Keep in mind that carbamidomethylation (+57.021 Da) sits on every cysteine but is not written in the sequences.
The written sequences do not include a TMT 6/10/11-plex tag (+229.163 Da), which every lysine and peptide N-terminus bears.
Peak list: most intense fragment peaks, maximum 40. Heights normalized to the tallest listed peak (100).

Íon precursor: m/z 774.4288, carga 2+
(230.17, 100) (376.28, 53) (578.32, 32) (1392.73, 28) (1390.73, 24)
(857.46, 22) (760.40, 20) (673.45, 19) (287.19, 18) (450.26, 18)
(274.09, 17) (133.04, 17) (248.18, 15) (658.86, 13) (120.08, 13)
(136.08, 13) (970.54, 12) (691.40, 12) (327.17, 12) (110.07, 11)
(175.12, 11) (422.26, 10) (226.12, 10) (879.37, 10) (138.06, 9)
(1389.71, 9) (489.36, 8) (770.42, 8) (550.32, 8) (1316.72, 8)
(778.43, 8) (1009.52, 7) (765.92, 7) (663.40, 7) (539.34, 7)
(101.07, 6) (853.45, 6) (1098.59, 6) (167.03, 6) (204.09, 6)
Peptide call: GYQISGSSYK (99%)
Mods: only the fixed ones | Elemental formula: C64[13C]8H112N14[15N]2O21 | Monoisotopic mass: 1546.8397 Da | Intensity explained: 57% | Protein's organism: Oreochromis niloticus | Residues whose order the peaks leave open: G6-S8
Peak labels:
(230.17, 100) [intact tag] (376.28, 53) [y1] (578.32, 32) [b3] (1392.73, 28) [?] (1390.73, 24) [?]
(857.46, 22) [y6] (760.40, 20) [?] (673.45, 19) [?] (287.19, 18) [b1] (450.26, 18) [b2]
(274.09, 17) [?] (133.04, 17) [?] (248.18, 15) [?] (658.86, 13) [?] (120.08, 13) [?]
(136.08, 13) [imm. Y] (970.54, 12) [y7] (691.40, 12) [b4] (327.17, 12) [?] (110.07, 11) [?]
(175.12, 11) [?] (422.26, 10) [a2] (226.12, 10) [?] (879.37, 10) [?] (138.06, 9) [?]
(1389.71, 9) [?] (489.36, 8) [?] (770.42, 8) [y5] (550.32, 8) [a3] (1316.72, 8) [?]
(778.43, 8) [b5] (1009.52, 7) [b8] (765.92, 7) [prec-17(2+)] (663.40, 7) [a4] (539.34, 7) [y2]
(101.07, 6) [imm. Q] (853.45, 6) [?] (1098.59, 6) [y8] (167.03, 6) [?] (204.09, 6) [?]

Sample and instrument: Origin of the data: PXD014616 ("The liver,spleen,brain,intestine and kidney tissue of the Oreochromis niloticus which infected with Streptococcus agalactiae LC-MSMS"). Sample origin: Oreochromis niloticus niloticus. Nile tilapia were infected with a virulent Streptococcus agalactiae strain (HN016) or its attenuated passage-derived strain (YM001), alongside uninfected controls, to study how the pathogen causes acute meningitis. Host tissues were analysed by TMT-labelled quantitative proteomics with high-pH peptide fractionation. Proteins were subjected to digestion with trypsin. Measured on Q Exactive (HCD).